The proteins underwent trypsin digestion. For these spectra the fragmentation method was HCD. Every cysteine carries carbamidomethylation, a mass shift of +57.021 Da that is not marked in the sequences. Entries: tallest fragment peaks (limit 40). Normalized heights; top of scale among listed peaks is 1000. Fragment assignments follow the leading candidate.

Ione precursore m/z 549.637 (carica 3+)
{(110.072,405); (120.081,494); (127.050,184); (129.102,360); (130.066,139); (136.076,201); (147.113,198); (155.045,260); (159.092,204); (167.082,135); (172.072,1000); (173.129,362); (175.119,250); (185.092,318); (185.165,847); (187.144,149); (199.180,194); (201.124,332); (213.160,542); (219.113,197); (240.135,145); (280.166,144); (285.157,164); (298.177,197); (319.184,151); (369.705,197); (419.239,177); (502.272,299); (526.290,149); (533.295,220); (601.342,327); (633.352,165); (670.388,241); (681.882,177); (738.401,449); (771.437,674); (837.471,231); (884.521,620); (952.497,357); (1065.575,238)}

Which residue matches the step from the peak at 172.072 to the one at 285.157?
A gap of 113.085 fits leucine or isoleucine (L/I), residue mass 113.084.

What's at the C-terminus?
Arginine (R).

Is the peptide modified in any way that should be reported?
No reportable modification.

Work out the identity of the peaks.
{"y1 +R": 175.12, "y5": 502.27, "y6 +V": 601.34, "y7 +H": 738.40, "y7^2+": 369.71, "y8 +V": 837.47, "y8^2+": 419.24, "y9 +D": 952.50, "y10 +L": 1065.58, "y10^2+": 533.30, "y12^2+ +SI": 633.35, "y13^2+ +P": 681.88, "b2 +GN": 172.07, "b3 +L": 285.16, "b2-17": 155.05, "internal PS-18": 167.08, "internal SI-28": 173.13, "internal PS": 185.09, "internal SI": 201.12, "internal LPS-18": 280.17, "internal LPS": 298.18, "internal PSILD": 526.29, "imm H": 110.07}

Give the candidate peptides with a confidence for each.
GNLPSILDVHVNVGGR
Match confidence: 99%

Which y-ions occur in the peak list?
y1, y5, y6, y7, y8, y9, y10, y12 and y13.

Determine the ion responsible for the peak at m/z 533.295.
m/z 533.295 = y10^2+; the last 10 residues (LDVHVNVGGR), charge 2+.

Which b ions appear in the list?
b2 and b3.